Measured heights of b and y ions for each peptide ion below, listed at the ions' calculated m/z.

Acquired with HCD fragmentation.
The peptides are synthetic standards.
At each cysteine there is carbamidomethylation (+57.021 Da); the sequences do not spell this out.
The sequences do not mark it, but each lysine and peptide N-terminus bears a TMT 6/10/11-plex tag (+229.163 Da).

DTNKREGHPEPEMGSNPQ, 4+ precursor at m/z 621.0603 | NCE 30
mz:147.076 ab:7 "y1",
mz:244.129 ab:57 "y2",
mz:358.172 ab:1 "y3",
mz:466.261 ab:2 "b8^3+",
mz:541.627 ab:10 "b10^3+",
mz:601.848 ab:1 "b6^2+",
mz:616.992 ab:5 "b12^3+",
mz:660.672 ab:9 "b13^3+",
mz:679.679 ab:13 "b14^3+",
mz:698.888 ab:5 "b8^2+",
mz:708.690 ab:14 "b15^3+",
mz:746.704 ab:100 "b16^3+",
mz:811.936 ab:7 "b10^2+",
mz:924.984 ab:2 "b12^2+",
mz:1019.015 ab:1 "b14^2+"

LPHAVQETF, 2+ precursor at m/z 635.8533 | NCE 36
mz:166.086 ab:12 "y1",
mz:267.134 ab:10 "y2",
mz:324.705 ab:100 "b4^2+",
mz:343.254 ab:47 "b1",
mz:374.239 ab:24 "b5^2+",
mz:438.269 ab:22 "b6^2+",
mz:440.307 ab:21 "b2",
mz:502.790 ab:9 "b7^2+",
mz:577.366 ab:40 "b3",
mz:648.403 ab:44 "b4",
mz:747.471 ab:22 "b5",
mz:875.530 ab:4 "b6"

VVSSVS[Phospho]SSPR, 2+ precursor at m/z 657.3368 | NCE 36
mz:175.119 ab:100 "y1",
mz:272.172 ab:50 "y2",
mz:329.239 ab:46 "b1",
mz:359.204 ab:15 "y3",
mz:428.307 ab:24 "b2",
mz:446.236 ab:15 "y4",
mz:515.339 ab:7 "b3",
mz:602.371 ab:16 "b4",
mz:1139.555 ab:6 "b9"

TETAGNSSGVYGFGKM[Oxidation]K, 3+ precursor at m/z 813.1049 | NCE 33
mz:376.276 ab:100 "y1",
mz:460.260 ab:100 "b2",
mz:632.345 ab:100 "b4",
mz:652.875 ab:100 "y7^2+",
mz:958.002 ab:100 "b15^2+",
mz:1034.495 ab:100 "b9",
mz:1133.564 ab:100 "b10"

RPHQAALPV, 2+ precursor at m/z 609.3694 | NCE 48
mz:118.086 ab:1 "y1",
mz:215.139 ab:100 "y2",
mz:374.724 ab:88 "b4^2+",
mz:386.271 ab:24 "b1",
mz:410.243 ab:60 "b5^2+",
mz:445.762 ab:19 "b6^2+",
mz:483.324 ab:2 "b2",
mz:620.383 ab:13 "b3",
mz:748.442 ab:6 "b4",
mz:819.479 ab:11 "b5",
mz:890.516 ab:7 "b6"

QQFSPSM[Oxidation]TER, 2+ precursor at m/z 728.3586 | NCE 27
mz:175.119 ab:57 "y1",
mz:304.162 ab:6 "y2",
mz:358.229 ab:59 "b1",
mz:405.209 ab:5 "y3",
mz:486.287 ab:30 "b2",
mz:633.356 ab:29 "b3",
mz:720.388 ab:100 "b4",
mz:736.329 ab:14 "y6",
mz:823.361 ab:16 "y7",
mz:904.473 ab:8 "b6",
mz:970.430 ab:14 "y8",
mz:1098.488 ab:14 "y9",
mz:1281.598 ab:8 "b9"

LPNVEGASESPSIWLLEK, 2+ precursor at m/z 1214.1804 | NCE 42
mz:343.254 ab:100 "b1",
mz:376.276 ab:57 "y1",
mz:505.318 ab:31 "y2",
mz:554.350 ab:22 "b3",
mz:618.402 ab:27 "y3",
mz:653.418 ab:12 "b4",
mz:731.486 ab:16 "y4",
mz:782.461 ab:11 "b5",
mz:839.482 ab:7 "b6",
mz:910.520 ab:6 "b7",
mz:917.566 ab:15 "y5",
mz:997.552 ab:4 "b8",
mz:1030.650 ab:2 "y6",
mz:1126.594 ab:6 "b9",
mz:1213.626 ab:6 "b10",
mz:1214.735 ab:7 "y8",
mz:1301.767 ab:2 "y9",
mz:1397.711 ab:2 "b12"

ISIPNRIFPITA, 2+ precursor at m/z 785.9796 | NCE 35
mz:191.103 ab:26 "y2",
mz:304.187 ab:4 "y3",
mz:343.254 ab:73 "b1",
mz:401.239 ab:32 "y4",
mz:430.286 ab:81 "b2",
mz:455.787 ab:49 "b6^2+",
mz:512.329 ab:15 "b7^2+",
mz:543.370 ab:100 "b3",
mz:548.308 ab:13 "y5",
mz:585.863 ab:42 "b8^2+",
mz:634.390 ab:40 "b9^2+",
mz:690.932 ab:52 "b10^2+",
mz:741.456 ab:33 "b11^2+",
mz:754.466 ab:8 "b5",
mz:817.493 ab:4 "y7",
mz:910.567 ab:3 "b6",
mz:931.536 ab:2 "y8",
mz:1023.651 ab:3 "b7",
mz:1028.589 ab:74 "y9",
mz:1141.673 ab:16 "y10",
mz:1170.720 ab:14 "b8",
mz:1228.705 ab:83 "y11",
mz:1380.856 ab:4 "b10"

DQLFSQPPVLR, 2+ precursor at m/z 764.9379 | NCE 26
mz:175.119 ab:41 "y1",
mz:345.197 ab:47 "b1",
mz:473.256 ab:29 "b2",
mz:581.377 ab:65 "y5",
mz:586.340 ab:29 "b3",
mz:709.436 ab:12 "y6",
mz:733.408 ab:29 "b4",
mz:796.468 ab:35 "y7",
mz:820.440 ab:18 "b5",
mz:943.536 ab:41 "y8",
mz:948.499 ab:100 "b6",
mz:1056.620 ab:24 "y9",
mz:1184.679 ab:41 "y10",
mz:1241.673 ab:12 "b9",
mz:1354.757 ab:24 "b10"